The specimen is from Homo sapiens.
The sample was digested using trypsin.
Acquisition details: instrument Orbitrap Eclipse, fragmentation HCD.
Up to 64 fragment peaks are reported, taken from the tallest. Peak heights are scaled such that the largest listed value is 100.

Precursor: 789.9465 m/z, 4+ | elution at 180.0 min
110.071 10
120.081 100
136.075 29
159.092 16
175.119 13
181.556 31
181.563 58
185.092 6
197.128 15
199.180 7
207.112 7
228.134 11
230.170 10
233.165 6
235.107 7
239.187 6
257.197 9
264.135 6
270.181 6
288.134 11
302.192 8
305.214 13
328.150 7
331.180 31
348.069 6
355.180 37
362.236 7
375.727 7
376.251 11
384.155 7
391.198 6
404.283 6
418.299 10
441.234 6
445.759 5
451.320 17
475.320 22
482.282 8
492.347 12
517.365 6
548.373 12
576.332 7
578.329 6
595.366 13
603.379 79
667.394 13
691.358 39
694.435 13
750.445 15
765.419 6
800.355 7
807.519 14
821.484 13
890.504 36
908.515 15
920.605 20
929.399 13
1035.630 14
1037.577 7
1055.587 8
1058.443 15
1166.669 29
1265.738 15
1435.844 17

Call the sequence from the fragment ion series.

Precursor at m/z 789.9465 and 4+, hence neutral mass 3155.757 Da.

Beginning at water plus a proton (19.018), read the y ions from the C-terminus:
y1 175.119: +156.101 = R
y ion 482.282: +307.163 = a gap (residues unknown)
y ion 595.366: +113.084 = L/I
y ion 694.435: +99.069 = V
y ion 807.519: +113.084 = L/I
y ion 920.605: +113.086 = L/I
y ion 1035.630: +115.025 = D
y ion 1166.669: +131.039 = M
y ion 1265.738: +99.069 = V
y ion 1435.844: +170.106 = a gap consistent with A + V, or G + L/I
Step from the final y ion to the whole peptide (MH+): 1720.92 = a gap (residues unknown)

Starting from a proton (1.007), the b series reads from the N-terminus:
b1 362.236: +361.229 = G with the terminal +304.21
b2 475.320: +113.084 = L/I
b3 603.379: +128.059 = Q
b4 750.445: +147.066 = F
b5 821.484: +71.039 = A
b6 908.515: +87.031 = S
b7 1055.587: +147.072 = F

b 1055.587 plus y 1435.844 differs from the neutral mass plus two protons by 666.34 = a gap (residues unknown)

These steps get as far as [+304.2071]-GLQFASF(666.34 Da)(170.106 Da)VMDLLVL(307.163 Da)R, leaving the gaps open. L = Leu or Ile.

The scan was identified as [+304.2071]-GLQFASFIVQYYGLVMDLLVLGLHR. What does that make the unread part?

666.34 Da is IVQYY, whose residues add up to 666.338.
170.106 Da is GL, whose residues add up to 170.106.
307.163 Da is GLH, whose residues add up to 307.164.
Its calculated mass is 3155.753 Da, and the precursor gives 3155.757.

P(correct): 99%
Identified fragments:
120.08	Imm-F
603.38	b3
890.50	b6-18
1166.67	y10
136.08	Imm-Y
475.32	b2
920.61	y8
1435.84	y13
750.45	b4
1265.74	y11
908.52	b6
1035.63	y9
807.52	y7
821.48	b5
595.37	y5
694.44	y6
175.12	y1
305.21	intact tag
228.13	VQ internal
110.07	Imm-H
482.28	y4
1055.59	b7
1037.58	b7-18
384.16	YYG internal
207.11	SF-28 internal
362.24	b1
235.11	SF internal
270.18	GLV internal
391.20	VQY internal